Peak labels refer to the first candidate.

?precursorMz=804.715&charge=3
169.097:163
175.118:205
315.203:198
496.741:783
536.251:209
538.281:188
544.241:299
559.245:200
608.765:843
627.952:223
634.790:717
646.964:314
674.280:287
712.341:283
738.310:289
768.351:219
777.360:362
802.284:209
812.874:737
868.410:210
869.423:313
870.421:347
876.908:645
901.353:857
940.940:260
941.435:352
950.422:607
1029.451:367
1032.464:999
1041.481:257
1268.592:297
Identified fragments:
| m/z | ion |
|---|---|
| 802.284 | b7 |
| 901.353 | b8 |
| 1029.451 | b9 |
| 1268.592 | b12 |
| 634.790 | b12^2 |
| 777.360 | b15^2 |
| 812.874 | b16^2 |
| 876.908 | b17^2 |
| 940.940 | b18^2 |
| 1041.481 | b21^2 |
| 768.351 | b15-H2O^2 |
| 1032.464 | b21-H2O^2 |
| 169.097 | internal PA |
| 941.435 | b18^2+i |
Proposed sequence: MMHGTDEVKPAAPTSAQQGGSVAAA, strong
Molecular formula: C99H162N30O36S2
Calculated monoisotopic mass: 2411.1209 Da
Explained intensity: 53%
Backbone bonds with an ion: 9 of 24
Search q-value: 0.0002
Taxon: Myxococcus xanthus

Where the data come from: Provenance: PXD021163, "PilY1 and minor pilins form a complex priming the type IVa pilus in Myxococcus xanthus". Organism of origin: Myxococcus xanthus DK 1622. Enzyme: trypsin. Spectrometer: Q Exactive.